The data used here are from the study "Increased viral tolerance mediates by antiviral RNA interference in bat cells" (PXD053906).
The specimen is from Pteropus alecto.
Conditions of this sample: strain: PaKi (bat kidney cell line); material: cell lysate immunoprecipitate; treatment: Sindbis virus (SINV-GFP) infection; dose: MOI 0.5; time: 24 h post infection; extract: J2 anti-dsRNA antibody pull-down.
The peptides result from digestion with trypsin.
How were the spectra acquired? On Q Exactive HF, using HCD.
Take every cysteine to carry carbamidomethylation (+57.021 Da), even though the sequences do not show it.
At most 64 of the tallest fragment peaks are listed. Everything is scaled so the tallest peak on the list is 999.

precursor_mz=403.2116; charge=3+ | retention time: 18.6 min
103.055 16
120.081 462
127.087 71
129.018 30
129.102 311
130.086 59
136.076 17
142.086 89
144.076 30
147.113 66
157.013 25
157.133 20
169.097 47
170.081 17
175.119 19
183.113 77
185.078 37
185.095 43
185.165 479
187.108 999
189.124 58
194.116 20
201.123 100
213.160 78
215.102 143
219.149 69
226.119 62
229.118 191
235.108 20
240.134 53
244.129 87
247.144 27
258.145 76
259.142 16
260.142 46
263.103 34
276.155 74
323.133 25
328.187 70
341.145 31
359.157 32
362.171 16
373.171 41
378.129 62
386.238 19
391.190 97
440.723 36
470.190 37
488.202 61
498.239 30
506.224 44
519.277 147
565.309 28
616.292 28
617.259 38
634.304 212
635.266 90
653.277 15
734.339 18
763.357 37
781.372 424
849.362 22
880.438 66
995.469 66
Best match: VLDVFDDKEK (99%)
Modifications: none; Chemical formula: C54H86N12O19; Precursor mass error: -0.2 ppm; Backbone bonds with an ion: 7 of 9
Interpreted peaks:
103.055 16 unassigned
120.081 462 imm F
127.087 71 unassigned
129.018 30 unassigned
129.102 311 y1-18
130.086 59 y1-17
136.076 17 unassigned
142.086 89 unassigned
144.076 30 unassigned
147.113 66 y1
157.013 25 unassigned
157.133 20 unassigned
169.097 47 unassigned
170.081 17 unassigned
175.119 19 unassigned
183.113 77 unassigned
185.078 37 unassigned
185.095 43 unassigned
185.165 479 a2
187.108 999 internal DV-28
189.124 58 unassigned
194.116 20 y3-17^2+
201.123 100 internal LD-28
213.160 78 b2
215.102 143 internal DV
219.149 69 internal VF-28
226.119 62 unassigned
229.118 191 internal LD
235.108 20 internal FD-28
240.134 53 unassigned
244.129 87 internal DK
247.144 27 internal VF
258.145 76 y2-18
259.142 16 unassigned
260.142 46 y4^2+
263.103 34 internal FD
276.155 74 y2
323.133 25 unassigned
328.187 70 b3
341.145 31 unassigned
359.157 32 internal DDK
362.171 16 internal DVF
373.171 41 internal DKE
378.129 62 internal FDD
386.238 19 y3-18
391.190 97 y6^2+
440.723 36 y7^2+
470.190 37 unassigned
488.202 61 internal DDKE
498.239 30 y8^2+
506.224 44 internal FDDK
519.277 147 y4
565.309 28 unassigned
616.292 28 y5-18
617.259 38 unassigned
634.304 212 y5
635.266 90 unassigned
653.277 15 unassigned
734.339 18 unassigned
763.357 37 y6-18
781.372 424 y6
849.362 22 unassigned
880.438 66 y7
995.469 66 y8